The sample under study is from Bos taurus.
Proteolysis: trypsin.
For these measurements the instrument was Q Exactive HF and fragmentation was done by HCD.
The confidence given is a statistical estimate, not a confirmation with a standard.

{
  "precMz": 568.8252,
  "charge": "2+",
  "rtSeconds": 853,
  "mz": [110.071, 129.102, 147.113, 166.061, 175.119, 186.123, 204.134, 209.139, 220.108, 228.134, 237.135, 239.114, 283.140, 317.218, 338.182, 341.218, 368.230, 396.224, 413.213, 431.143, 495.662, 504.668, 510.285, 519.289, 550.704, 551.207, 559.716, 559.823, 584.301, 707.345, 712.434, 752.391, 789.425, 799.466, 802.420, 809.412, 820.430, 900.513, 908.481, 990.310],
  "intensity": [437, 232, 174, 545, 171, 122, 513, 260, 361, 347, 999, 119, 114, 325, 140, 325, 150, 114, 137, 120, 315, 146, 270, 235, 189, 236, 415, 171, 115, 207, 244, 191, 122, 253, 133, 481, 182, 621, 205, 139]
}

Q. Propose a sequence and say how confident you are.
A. VHTSPNAIIGK
Certainty: confident, 99%
Alternative assignments: none close

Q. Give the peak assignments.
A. {"immonium H": 110.071, "y1-H2O": 129.102, "y1": 147.113, "y2-H2O": 186.123, "y2": 204.134, "a2": 209.139, "b2": 237.135, "int HT": 239.114, "int PNA": 283.140, "y3": 317.218, "b3": 338.182, "int PNAI": 396.224, "y10-H2O²⁺": 510.285, "y10²⁺": 519.289, "parent-H2O²⁺": 559.823, "b7": 707.345, "y7": 712.434, "y8": 799.466, "b8-H2O": 802.420, "b8": 820.430, "y9": 900.513}

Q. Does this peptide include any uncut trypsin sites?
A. It has none.

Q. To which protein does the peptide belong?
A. Protein-glutamine gamma-glutamyltransferase K (TGM1, F1MBB7), residues 240 to 250.